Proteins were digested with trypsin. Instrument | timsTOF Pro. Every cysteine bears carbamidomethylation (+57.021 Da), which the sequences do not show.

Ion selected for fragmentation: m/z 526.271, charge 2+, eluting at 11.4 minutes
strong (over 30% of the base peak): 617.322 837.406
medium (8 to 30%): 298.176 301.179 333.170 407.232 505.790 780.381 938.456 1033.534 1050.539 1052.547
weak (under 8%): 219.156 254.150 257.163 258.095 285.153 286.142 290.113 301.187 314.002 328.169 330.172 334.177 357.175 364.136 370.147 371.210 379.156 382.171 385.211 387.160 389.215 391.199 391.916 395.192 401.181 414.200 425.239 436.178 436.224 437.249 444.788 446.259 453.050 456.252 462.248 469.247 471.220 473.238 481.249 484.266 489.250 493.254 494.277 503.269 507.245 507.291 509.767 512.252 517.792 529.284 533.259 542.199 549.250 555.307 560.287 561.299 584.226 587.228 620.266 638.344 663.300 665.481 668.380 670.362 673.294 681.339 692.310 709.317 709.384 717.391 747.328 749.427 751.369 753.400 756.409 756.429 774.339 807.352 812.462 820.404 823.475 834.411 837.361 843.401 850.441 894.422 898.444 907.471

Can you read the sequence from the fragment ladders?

Precursor m/z = 526.271, charge = 2+, neutral mass = 1050.527 Da.

y ions, from the C-terminus, starting at water plus a proton (19.018):
y? 446.259: +427.241 = an unread stretch
y? 617.322: +171.063 = a mass that would fit G + N
y? 780.381: +163.059 = Y
y? 837.406: +57.025 = G
y? 938.456: +101.050 = T
MH+ - last y ion: 113.08 = L/I

Combined: LTGY[171.063 Da][427.241 Da]. These steps give only the mass of each gap. I and L are not distinguished.

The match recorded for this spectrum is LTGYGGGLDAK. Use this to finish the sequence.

171.063 Da is GGG, whose residues add up to 171.064.
427.241 Da is LDAK, whose residues add up to 427.243.
Total: 1050.535 Da calculated, 1050.527 Da from the precursor.

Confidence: near certain
Explained peaks: 254.150 b3-H2O; 285.153 internal-GGGL; 357.175 internal-GLDA; 446.259 y4; 617.322 y7; 780.381 y8; 837.406 y9; 938.456 y10